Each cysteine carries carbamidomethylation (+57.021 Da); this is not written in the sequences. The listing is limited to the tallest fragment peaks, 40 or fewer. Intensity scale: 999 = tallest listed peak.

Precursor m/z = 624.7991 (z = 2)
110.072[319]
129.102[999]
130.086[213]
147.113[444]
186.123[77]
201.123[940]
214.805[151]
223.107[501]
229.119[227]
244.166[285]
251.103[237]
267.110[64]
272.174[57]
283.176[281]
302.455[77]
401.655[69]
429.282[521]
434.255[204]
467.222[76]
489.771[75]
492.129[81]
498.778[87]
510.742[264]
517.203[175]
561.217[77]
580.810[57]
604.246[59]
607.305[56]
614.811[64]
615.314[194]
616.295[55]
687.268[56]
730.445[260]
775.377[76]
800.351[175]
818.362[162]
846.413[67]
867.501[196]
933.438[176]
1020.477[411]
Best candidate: DISSANCEKPK
Est. probability: 0.99
Formula: C50H85N15O20S
Monoisotopic mass: 1247.5816 Da
Matched intensity: 49%
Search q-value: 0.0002
Observed mass: 1247.584 Da
Stretches of unproven order: D1-I2, N6-K9
Identified fragments:
y1-H2O 129.102
y1-NH3 130.086
y1 147.113
a2 201.123
b2 229.119
y2 244.166
y8 2+ 467.222
y9 2+ 510.742
y6 775.377
y7 846.413
y8 933.438
y9 1020.477
Likely interfering peptide: SYEHSTLPGKK/2 at m/z 623.82, with b2 251.103, y4 429.282, b4 517.203, y7 730.445, b7 818.362, y8 867.501

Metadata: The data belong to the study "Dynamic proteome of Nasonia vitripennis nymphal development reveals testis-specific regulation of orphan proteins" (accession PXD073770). Origin (species): Nasonia vitripennis. Peptides were produced with trypsin as the protease. The instrument used was Q Exactive HF.